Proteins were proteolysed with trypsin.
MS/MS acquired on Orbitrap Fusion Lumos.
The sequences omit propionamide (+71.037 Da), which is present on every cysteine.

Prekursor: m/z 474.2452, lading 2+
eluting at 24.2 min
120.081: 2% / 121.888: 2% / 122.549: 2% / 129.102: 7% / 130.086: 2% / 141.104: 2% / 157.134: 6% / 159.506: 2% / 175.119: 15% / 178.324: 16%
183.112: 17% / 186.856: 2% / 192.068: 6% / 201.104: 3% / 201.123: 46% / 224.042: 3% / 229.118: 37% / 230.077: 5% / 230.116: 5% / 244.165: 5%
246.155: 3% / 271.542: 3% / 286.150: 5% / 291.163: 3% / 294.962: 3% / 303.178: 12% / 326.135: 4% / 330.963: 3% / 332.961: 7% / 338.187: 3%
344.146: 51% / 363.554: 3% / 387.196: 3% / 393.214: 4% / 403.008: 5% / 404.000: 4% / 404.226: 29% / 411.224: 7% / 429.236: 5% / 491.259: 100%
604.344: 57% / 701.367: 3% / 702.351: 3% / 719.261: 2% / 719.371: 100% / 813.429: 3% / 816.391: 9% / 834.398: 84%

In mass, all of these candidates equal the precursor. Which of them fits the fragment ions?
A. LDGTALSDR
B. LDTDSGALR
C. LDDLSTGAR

C (LDDLSTGAR). Match counts for b and y ions: 4 for A, 4 for B and 10 for C.

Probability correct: 99%
Marked peaks: y(1) 175.119, a(2) 201.123, b(2) 229.118, int TGA 230.116, y(2) 246.155, y(3)-NH3 286.150, y(3) 303.178, b(3)-H2O 326.135, b(3) 344.146, y(4)-NH3 387.196, y(4) 404.226, y(5) 491.259, y(6) 604.344, y(7) 719.371, y(8)-H2O 816.391, y(8) 834.398